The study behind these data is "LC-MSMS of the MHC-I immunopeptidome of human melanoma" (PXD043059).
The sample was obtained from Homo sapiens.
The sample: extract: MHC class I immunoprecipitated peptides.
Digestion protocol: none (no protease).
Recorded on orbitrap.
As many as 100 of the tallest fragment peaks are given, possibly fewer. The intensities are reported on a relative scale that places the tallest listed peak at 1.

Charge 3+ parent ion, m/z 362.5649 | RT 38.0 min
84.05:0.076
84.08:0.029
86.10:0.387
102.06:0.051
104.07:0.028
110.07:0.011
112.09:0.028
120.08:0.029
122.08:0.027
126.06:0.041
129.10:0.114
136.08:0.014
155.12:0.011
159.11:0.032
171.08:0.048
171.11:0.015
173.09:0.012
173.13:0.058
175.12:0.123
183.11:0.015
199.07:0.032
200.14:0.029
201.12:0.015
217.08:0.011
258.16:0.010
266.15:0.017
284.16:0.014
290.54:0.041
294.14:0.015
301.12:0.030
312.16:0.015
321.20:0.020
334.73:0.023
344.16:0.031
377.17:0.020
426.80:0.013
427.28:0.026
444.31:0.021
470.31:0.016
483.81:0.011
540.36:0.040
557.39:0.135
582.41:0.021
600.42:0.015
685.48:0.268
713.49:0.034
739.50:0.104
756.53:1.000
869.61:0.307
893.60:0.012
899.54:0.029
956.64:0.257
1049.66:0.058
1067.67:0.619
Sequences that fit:
1. ESIAKIIRR (firm, 99%)
Modifications: none | Formula: C47H88N16O13 | Share of listed intensity explained: 70% | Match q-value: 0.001 | Protein match: Son of sevenless homolog 2 (SOS2, Q07890) | Stretches of unproven order: I7-R8
Interpreted peaks: [(175.12, "y1"), (444.31, "y3"), (557.39, "y4"), (685.48, "y5"), (756.53, "y6"), (869.61, "y7"), (290.54, "y7(3+)"), (956.64, "y8"), (217.08, "b2"), (427.28, "y3-NH3"), (540.36, "y4-NH3"), (334.73, "y5-NH3(2+)"), (739.50, "y6-NH3"), (426.80, "y7-NH3(2+)"), (470.31, "y8-NH3(2+)"), (199.07, "b2-H2O"), (312.16, "b3-H2O"), (102.06, "a1"), (173.13, "SI-CO internal"), (183.11, "SI-H2O internal"), (200.14, "AK internal"), (201.12, "SI internal"), (84.05, "immonium E-H2O"), (84.08, "immonium K-NH3"), (86.10, "immonium L/I"), (112.09, "immonium R-NH3")]